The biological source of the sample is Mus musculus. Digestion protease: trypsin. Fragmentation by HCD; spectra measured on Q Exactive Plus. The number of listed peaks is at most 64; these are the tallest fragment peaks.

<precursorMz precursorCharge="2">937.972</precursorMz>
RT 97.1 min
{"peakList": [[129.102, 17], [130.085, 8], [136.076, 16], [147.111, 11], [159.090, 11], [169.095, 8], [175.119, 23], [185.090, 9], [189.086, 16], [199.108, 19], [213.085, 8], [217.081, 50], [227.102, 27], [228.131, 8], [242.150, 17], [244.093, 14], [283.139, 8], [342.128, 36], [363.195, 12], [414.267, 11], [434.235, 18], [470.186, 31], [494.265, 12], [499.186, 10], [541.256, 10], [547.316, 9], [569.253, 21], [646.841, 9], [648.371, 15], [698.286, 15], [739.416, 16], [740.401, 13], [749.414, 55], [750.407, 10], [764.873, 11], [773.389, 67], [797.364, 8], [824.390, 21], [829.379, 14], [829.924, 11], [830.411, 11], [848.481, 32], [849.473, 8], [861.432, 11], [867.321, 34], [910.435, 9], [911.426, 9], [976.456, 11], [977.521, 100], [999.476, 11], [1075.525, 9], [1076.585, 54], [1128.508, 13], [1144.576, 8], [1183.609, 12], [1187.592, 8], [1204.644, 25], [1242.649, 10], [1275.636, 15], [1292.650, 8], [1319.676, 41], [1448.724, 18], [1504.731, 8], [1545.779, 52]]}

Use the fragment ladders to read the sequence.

The neutral mass calculated from the precursor m/z 937.972 and charge 2+ is 1873.929 Da.

Series: y; read from: C-terminus; start: water plus a proton (19.018):
y1 175.119: +156.101 = R
y3 363.195: +188.076 = tentatively G + M, or S + T, order unknown
y4 434.235: +71.040 = A
y5 547.316: +113.081 = L/I
y6 648.371: +101.055 = T
y7 749.414: +101.043 = T
y8 848.481: +99.067 = V
y9 977.521: +129.040 = E
y10 1076.585: +99.064 = V
y11 1204.644: +128.059 = Q
y12 1319.676: +115.032 = D
y13 1448.724: +129.048 = E
y14 1545.779: +97.055 = P
From the end of the y ladder to the whole peptide (MH+): 329.16 = residues left unassigned

Putting the steps together: (329.16 Da)PEDQVEVTTLA(188.076 Da)R. This is not a full sequence. Read L as L or I.

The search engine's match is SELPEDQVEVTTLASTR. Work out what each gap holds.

The gap of 329.16 is SEL, calculated 329.159.
The gap of 188.076 is ST, calculated 188.080.
Whole peptide: calculated 1873.927 Da, measured 1873.929.

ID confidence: 99%
Labelled peaks: 175.119 = y1, 363.195 = y3, 434.235 = y4, 547.316 = y5, 648.371 = y6, 749.414 = y7, 848.481 = y8, 977.521 = y9, 1076.585 = y10, 1204.644 = y11, 1319.676 = y12, 1448.724 = y13, 1545.779 = y14, 773.389 = y14²⁺, 829.924 = y15²⁺, 217.081 = b2, 764.873 = y14-NH3²⁺, 189.086 = a2, 199.108 = internal-PE-CO, 227.102 = internal-PE, 228.131 = internal-QV, 244.093 = internal-DQ, 342.128 = internal-PED, 470.186 = internal-PEDQ, 569.253 = internal-PEDQV